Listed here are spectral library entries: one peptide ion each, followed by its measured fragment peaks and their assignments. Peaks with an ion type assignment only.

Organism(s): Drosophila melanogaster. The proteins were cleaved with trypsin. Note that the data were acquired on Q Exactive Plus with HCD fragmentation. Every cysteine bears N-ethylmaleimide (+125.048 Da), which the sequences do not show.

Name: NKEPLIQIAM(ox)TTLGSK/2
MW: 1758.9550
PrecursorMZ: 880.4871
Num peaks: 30
129.103 20 y1-H2O
147.113 5 y1
187.144 5 internal TL-CO
211.144 5 internal PL
215.139 5 internal TL
226.119 26 b2-NH3
243.145 43 b2
291.167 11 y3
354.178 35 b3-H2O
355.162 7 b3-NH3
372.188 100 b3
404.250 6 y4
582.326 6 b5
694.895 22 y13^2
695.405 26 b6
753.383 5 y7
760.421 6 y8-CH4SO
823.466 10 b7
824.415 19 y8
848.487 29 prec-CH4SO^2
871.479 8 prec-H2O^2
871.976 18 prec-NH3^2
936.554 6 b8
937.496 11 y9
1001.563 5 y10-CH4SO
1065.562 24 y10
1178.651 10 y11
1324.785 26 y13-CH4SO
1388.784 87 y13
1517.827 15 y14
Reliability: 0.99

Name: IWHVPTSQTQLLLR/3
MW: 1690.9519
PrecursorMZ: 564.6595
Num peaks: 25
159.092 14 W immonium
175.119 33 y1
199.181 98 internal LL-CO
209.140 17 internal HV-CO
227.176 59 internal LL
230.114 12 internal QT
237.135 33 internal HV
272.176 14 a2
288.203 29 y2
324.145 12 internal WH
401.287 62 y3
423.214 18 internal WHV
427.267 12 y7-H2O^2
437.230 60 b3
508.300 13 a4
514.372 100 y4
516.768 11 b9-H2O^2
536.298 57 b4
569.833 14 y10-H2O^2
625.403 15 y5-NH3
642.431 67 y5
734.400 13 b6
743.478 90 y6
854.510 11 y7-NH3
949.491 13 b8
Reliability: 0.99